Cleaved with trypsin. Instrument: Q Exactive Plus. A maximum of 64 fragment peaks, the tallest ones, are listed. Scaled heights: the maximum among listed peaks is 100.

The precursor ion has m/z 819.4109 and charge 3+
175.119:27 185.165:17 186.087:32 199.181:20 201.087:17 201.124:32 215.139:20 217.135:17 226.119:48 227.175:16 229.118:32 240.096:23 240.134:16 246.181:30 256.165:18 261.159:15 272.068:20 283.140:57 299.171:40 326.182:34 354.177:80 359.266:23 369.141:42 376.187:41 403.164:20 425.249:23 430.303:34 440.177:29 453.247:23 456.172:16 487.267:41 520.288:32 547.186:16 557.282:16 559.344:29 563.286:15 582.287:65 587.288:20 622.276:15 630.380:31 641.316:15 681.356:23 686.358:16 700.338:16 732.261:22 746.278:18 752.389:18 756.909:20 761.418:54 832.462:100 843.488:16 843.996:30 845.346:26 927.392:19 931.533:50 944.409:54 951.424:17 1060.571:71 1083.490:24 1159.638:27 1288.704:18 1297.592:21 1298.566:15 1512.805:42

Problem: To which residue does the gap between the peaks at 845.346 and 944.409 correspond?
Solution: Subtraction gives 99.063, which matches the residue mass of valine (V) (99.068).

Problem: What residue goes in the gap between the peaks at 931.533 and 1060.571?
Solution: That is a gap of 129.038, so it matches glutamate (E) (residue mass 129.043).

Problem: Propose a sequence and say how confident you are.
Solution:
- NAIDDGC(+57.02)VVPGAGAVEVAMAEALVK | 99%

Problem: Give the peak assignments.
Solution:
186.087: b2
226.119: int(PGA)
246.181: y2
283.140: int(PGAG)
299.171: b3
354.177: int(PGAGA)
359.266: y3
403.164: int(AMAE)
430.303: y4
453.247: int(PGAGAV)
559.344: y5
630.380: y6
746.278: b7
756.909: y16++
761.418: y7
832.462: y8
845.346: b8
927.392: b9-NH3
931.533: y9
944.409: b9
1060.571: y10
1159.638: y11
1297.592: b14
1512.805: y16

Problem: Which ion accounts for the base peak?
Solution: The annotation at m/z 832.462 is y8, which stands for the last 8 residues (AMAEALVK), charge 1+.

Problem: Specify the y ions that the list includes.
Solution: y2, y3, y4, y5, y6, y7, y8, y9, y10, y11 and y16.